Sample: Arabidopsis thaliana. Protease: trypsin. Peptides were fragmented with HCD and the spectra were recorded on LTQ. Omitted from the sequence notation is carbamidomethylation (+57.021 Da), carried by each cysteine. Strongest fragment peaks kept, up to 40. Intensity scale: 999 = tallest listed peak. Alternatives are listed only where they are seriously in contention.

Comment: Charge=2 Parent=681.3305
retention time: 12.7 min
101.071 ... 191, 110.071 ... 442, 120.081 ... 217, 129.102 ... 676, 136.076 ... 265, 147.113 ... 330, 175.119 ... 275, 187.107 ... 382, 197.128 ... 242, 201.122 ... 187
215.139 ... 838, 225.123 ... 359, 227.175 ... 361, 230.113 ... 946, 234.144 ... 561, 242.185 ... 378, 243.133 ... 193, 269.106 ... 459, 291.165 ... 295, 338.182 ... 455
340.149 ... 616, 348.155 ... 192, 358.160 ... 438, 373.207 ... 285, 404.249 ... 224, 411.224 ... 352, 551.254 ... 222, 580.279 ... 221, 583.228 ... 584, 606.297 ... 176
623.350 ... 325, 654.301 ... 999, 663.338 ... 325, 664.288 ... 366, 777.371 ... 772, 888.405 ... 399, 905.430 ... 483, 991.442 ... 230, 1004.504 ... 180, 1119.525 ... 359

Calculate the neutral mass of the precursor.
1360.646 Da, found by subtracting 1.00728 from the m/z and multiplying the difference by 2.

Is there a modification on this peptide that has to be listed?
No, nothing to report.

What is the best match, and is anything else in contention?
- ELDVQSDQNVSK 99%

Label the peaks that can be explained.
ion	m/z
immonium Q	101.071
y1-H2O	129.102
y1	147.113
internal VS	187.107
a2	215.139
b2-H2O	225.123
y2	234.144
b2	243.133
b3-H2O	340.149
b3	358.160
y7	777.371
y8-NH3	888.405
y8	905.430
y9	1004.504
y10	1119.525